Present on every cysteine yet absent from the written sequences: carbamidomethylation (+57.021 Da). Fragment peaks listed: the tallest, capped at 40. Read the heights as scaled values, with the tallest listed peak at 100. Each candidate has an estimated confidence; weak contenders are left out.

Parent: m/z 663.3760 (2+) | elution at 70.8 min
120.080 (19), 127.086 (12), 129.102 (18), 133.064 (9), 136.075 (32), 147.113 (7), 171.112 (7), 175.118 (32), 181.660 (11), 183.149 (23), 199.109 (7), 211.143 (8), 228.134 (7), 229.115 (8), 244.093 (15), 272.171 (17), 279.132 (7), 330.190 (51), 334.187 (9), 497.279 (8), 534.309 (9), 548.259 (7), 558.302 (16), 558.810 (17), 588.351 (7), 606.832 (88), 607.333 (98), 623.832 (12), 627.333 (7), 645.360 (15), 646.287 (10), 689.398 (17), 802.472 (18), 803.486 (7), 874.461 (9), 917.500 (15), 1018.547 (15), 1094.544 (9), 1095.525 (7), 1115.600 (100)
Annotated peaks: {"175.118": "y1+ +R", "689.398": "y6+", "802.472": "y7+ +L", "917.500": "y8+ +D", "1018.547": "y9+ +T", "1115.600": "y10+ +P", "558.302": "y10++", "606.832": "y11++ +P", "211.143": "b2+ +LP", "183.149": "a2+", "171.112": "PT-CO internal", "199.109": "PT internal", "229.115": "DL internal", "607.333": "y11++ 13C"}
Top candidate: LPPTDLTTAQLR
ID confidence: firm
Modified residues: none; Error: +1.8 ppm; Cleavages seen: 7 of 11; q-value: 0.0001; Measured neutral mass: 1324.737 Da; Order not fixed by the main ion series: T7-L11

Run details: Sample from Mycobacterium tuberculosis H37Rv. The protease used was trypsin. Measured on Orbitrap Eclipse.